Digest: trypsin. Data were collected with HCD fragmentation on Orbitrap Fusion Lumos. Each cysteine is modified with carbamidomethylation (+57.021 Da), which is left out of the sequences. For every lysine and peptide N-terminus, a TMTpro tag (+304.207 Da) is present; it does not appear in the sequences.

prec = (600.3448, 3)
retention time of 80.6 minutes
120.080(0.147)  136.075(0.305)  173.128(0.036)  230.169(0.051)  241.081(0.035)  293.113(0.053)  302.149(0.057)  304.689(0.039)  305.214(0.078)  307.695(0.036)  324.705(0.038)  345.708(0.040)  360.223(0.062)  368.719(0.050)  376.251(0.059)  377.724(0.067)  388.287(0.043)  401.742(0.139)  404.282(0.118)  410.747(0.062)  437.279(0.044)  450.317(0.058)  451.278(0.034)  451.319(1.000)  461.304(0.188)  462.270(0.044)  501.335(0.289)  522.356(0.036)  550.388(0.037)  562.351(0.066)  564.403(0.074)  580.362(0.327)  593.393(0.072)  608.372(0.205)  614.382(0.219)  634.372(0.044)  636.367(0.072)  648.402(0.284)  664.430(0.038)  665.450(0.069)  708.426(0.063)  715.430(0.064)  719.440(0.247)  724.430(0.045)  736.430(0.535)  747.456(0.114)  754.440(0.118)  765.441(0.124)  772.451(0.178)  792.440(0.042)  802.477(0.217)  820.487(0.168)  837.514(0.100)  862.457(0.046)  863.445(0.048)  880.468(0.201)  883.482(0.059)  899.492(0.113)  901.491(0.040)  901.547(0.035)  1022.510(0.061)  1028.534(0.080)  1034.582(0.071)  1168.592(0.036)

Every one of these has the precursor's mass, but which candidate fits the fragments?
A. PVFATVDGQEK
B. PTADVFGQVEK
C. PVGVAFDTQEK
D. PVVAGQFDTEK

Which one? A, PVFATVDGQEK. Ion types: b and y; matched: 10 for A, 2 for B, 4 for C and 3 for D.

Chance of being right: 99%
Identified fragments:
* 120.080 = imm F
* 305.214 = tag ion
* 345.708 = y3-H2O(2+)
* 451.319 = y1
* 501.335 = b2
* 562.351 = y2-H2O
* 580.362 = y2
* 648.402 = b3
* 708.426 = y3
* 719.440 = b4
* 765.441 = y4
* 802.477 = b5-H2O
* 820.487 = b5
* 862.457 = y5-H2O
* 863.445 = y5-NH3
* 880.468 = y5
* 901.547 = b6-H2O
* 1034.582 = b7